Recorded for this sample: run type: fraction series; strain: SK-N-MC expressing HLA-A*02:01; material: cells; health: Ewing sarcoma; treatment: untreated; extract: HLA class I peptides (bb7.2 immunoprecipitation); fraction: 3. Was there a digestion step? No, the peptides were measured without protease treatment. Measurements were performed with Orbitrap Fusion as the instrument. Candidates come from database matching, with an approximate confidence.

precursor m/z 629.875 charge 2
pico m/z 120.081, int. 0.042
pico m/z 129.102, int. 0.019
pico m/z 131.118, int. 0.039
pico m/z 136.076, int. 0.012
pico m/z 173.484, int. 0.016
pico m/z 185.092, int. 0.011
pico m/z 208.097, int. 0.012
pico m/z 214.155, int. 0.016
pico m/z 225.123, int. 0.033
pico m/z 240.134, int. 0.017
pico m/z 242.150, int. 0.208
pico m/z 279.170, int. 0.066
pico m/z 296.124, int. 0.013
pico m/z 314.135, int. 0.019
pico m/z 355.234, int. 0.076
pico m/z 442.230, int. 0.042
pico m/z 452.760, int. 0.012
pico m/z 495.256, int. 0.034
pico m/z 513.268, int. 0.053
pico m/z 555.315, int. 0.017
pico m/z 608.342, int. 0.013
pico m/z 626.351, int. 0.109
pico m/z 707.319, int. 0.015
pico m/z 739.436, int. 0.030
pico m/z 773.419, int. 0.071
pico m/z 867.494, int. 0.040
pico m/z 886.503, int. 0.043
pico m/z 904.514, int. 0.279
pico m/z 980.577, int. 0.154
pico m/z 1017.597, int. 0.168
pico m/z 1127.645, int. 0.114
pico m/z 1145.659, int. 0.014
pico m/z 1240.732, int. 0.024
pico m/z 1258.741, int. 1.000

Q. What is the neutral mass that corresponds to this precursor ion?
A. Neutral mass = 2 × (m/z − 1.00728) = 1257.735 Da.

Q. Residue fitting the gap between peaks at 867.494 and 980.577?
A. Peak-to-peak difference 113.083; matches leucine or isoleucine (L/I), residue mass 113.084.

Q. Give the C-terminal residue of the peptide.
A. L/I (leucine or isoleucine).

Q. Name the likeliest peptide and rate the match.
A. IQLPSEKAIFL
Reliability: confident

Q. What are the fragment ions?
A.
120.081  immonium F
185.092  internal PS
214.155  a2
225.123  b2-NH3
242.150  b2
279.170  y2
296.124  internal PSE-H2O
314.135  internal PSE
355.234  b3
442.230  internal PSEK
452.760  y8++
513.268  internal PSEKA
626.351  internal PSEKAI
867.494  b8
886.503  y8-H2O
904.514  y8
980.577  b9
1017.597  y9
1127.645  b10
1145.659  y10
1258.741  prec

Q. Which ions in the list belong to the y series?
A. y2, y8, y9 and y10.

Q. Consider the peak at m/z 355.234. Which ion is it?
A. The peak at m/z 355.234 comes from b3, that is, the first 3 residues (IQL), charge 1+.